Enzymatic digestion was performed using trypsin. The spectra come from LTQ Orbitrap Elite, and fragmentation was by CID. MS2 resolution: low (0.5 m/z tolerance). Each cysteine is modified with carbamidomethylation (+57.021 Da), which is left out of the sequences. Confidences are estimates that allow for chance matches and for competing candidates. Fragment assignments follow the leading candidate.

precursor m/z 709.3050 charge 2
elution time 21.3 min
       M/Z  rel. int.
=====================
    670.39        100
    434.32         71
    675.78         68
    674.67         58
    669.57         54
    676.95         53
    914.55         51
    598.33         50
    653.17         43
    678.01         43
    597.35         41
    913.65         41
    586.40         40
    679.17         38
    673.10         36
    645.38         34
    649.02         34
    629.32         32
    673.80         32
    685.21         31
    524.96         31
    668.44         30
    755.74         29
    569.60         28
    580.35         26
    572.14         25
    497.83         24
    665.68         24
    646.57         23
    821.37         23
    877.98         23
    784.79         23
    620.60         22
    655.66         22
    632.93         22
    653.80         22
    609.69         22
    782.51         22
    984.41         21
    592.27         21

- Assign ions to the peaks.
  434.32: y4, 597.35: y5 +Y, 668.44: y6 +A, 913.65: y9 +GTS, 673.80: y13++, 821.37: b9, 984.41: b10 +Y, 580.35: y5-NH3

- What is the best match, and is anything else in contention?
  - AADSCGTSAYSTAR, probability 0.99

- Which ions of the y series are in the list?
  y4, y5, y6, y9 and y13.

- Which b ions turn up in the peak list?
  b9 and b10.

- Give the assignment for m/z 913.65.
  The peak at m/z 913.65 belongs to y9, i.e. the last 9 residues (GTSAYSTAR), charge 1+.